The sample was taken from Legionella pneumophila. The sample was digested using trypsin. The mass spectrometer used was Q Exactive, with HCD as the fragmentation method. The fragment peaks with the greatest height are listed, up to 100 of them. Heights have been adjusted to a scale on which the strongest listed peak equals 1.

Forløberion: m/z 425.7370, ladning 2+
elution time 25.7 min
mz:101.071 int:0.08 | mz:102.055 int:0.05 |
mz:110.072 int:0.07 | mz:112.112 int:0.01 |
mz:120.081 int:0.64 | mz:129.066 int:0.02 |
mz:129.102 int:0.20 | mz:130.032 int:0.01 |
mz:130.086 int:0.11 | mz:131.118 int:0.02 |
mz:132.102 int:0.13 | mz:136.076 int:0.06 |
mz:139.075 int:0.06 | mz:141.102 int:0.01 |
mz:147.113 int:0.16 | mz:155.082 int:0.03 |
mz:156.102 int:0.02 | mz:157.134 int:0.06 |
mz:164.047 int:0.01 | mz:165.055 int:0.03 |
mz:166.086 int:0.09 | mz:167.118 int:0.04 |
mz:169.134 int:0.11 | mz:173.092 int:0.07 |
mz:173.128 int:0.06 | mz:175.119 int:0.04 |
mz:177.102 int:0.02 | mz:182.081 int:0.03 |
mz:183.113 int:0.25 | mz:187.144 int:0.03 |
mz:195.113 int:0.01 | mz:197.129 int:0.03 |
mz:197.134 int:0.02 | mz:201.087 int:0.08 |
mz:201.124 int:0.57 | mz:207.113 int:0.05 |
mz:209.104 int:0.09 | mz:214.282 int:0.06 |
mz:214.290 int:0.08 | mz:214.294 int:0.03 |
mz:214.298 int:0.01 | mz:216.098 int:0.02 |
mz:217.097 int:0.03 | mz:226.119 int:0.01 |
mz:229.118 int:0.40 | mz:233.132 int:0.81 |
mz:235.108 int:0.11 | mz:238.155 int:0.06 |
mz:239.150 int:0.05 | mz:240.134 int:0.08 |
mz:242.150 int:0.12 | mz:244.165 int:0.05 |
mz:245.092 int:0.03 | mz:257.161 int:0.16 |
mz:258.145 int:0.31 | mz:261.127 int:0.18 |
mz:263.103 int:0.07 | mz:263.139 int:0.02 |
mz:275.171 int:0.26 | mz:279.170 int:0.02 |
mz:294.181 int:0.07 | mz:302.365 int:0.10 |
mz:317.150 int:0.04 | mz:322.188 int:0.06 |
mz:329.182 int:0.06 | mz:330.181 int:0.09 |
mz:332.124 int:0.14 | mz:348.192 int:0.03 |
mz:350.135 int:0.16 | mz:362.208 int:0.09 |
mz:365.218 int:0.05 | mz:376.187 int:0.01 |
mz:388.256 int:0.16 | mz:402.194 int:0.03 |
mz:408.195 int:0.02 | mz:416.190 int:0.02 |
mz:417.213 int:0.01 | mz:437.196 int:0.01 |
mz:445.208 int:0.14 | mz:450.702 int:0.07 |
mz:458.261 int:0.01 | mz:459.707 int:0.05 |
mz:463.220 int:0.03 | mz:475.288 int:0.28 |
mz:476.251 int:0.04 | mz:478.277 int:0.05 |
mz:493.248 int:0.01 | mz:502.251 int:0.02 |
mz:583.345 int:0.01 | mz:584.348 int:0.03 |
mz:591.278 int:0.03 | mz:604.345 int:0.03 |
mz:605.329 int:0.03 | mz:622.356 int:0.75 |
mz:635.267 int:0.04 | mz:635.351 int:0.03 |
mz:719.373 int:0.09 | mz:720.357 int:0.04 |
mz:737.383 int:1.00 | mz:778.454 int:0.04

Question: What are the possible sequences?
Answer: IDFSLQK
Probability: 0.99

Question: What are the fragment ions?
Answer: 737.383 y6 | 622.356 y5 | 120.081 immonium F | 201.124 a2 | 229.118 b2 | 258.145 y2-17 | 475.288 y4 | 275.171 y2 | 129.102 y1-18 | 388.256 y3 | 147.113 y1 | 350.135 internal-DFS | 257.161 y2-18 | 445.208 b4-18 | 332.124 internal-DFS-18 | 242.150 internal-LQ | 235.108 internal-FS | 130.086 y1-17 | 719.373 y6-18 | 101.071 immonium Q | 263.103 internal-DF | 329.182 internal-SLQ | 207.113 internal-FS-28 | 476.251 internal-FSLQ | 720.357 y6-17 | 463.220 b4 | 604.345 y5-18 | 217.097 internal-FS-18 | 348.192 a3 | 605.329 y5-17 | 458.261 y4-17 | 376.187 b3

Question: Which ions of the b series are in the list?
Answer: b2, b3 and b4.